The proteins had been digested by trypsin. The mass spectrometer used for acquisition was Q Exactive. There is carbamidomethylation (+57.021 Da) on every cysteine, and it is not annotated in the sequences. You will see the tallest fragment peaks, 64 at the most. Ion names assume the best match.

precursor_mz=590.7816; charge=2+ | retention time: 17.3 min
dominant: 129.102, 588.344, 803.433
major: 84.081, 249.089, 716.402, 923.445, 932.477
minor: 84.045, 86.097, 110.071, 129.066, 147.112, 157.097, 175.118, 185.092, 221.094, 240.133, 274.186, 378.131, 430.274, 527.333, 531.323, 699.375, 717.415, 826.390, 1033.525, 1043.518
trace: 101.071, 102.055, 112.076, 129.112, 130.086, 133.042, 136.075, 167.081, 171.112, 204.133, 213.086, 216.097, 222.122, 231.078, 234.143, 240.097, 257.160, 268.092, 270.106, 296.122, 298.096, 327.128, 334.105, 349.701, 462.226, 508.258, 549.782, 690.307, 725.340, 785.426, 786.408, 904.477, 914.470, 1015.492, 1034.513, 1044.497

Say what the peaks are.
y(1) +R 175.118
y(2) +V 274.186
y(4) +GV 430.274
y(5) +T 531.323
y(6) +G 588.344
y(7) +Q 716.402
y(8) +S 803.433
y(9) +E 932.477
y(10) +T 1033.525
b(2) +M[Oxidation]T 249.089
b(3) +E 378.131
y(2)-NH3 257.160
y(7)-NH3 699.375
y(7)-H2O++ 349.701
y(8)-H2O 785.426
y(8)-NH3 786.408
y(9)-H2O 914.470
y(10)-H2O++ 508.258
b(2)-CH4SO 185.092
b(2)-H2O 231.078
a(2) 221.094
internal GV-CO 129.102
internal GV 157.097
internal SQ 216.097
immonium E-H2O 84.045
immonium Q 101.071
immonium E 102.055
immonium R 129.112

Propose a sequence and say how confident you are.
* M[Oxidation]TESQGTGVVR (fairly confident)

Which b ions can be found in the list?
b2 and b3.

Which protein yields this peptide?
Ras GTPase-activating-like protein IQGAP1,Ras GTPase-activating-like protein IQGAP3,Ras GTPase-activating-like protein IQGAP2 (MEDL_30399, A0A8S3S8P5), residues 1201 to 1211.

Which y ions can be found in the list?
y1, y2, y4, y5, y6, y7, y8, y9 and y10.

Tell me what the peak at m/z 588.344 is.
m/z 588.344, ion y(6), the last 6 residues (GTGVVR), charge 1+.